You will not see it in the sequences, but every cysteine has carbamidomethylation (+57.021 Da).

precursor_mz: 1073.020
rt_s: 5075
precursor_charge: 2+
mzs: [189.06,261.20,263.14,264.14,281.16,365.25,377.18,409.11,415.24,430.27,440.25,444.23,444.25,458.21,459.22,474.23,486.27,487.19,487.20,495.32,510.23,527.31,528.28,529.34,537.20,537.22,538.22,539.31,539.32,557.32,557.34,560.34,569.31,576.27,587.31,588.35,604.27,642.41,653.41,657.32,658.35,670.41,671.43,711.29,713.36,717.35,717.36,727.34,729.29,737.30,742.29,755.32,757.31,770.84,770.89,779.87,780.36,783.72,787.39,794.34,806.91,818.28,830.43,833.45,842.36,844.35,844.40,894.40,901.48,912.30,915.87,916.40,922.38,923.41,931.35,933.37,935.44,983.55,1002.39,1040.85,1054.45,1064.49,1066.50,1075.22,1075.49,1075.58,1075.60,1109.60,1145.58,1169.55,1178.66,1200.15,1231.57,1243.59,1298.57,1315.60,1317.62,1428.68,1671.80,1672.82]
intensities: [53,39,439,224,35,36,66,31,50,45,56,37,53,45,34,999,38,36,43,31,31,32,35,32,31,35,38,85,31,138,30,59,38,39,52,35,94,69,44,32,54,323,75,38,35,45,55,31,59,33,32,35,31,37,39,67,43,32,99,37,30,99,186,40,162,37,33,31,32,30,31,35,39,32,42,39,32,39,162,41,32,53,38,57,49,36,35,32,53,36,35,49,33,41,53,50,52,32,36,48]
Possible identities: {"GTSVVLICPQDGMEAIPNPF": "very strong"}
Chemical formula: C94H149N23O30S2
Monoisotopic mass: 2144.0282 Da
Protein match: U6 snRNA-associated Sm-like protein LSm7 (LSM7, Q9UK45)
Order not fixed by the main ion series: G1-V5, P9-M13, P19-F20
Peak labels:
263.14	y2
377.18	y3
444.25	b5
474.23	y4
486.27	int VLIC
539.32	b6-H2O
557.32	b6
587.31	y5
658.35	y6
670.41	b7
787.39	y7
830.43	b8
1064.49	prec-NH3²⁺
1298.57	y12-NH3
1315.60	y12
1671.80	b16
1672.82	b16 13C

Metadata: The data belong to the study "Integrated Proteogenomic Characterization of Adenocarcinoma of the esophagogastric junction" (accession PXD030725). Taxon: Homo sapiens. Sample conditions: material: esophagogastric junction tissue. Proteins were subjected to digestion with trypsin. The spectra were recorded on autoflex.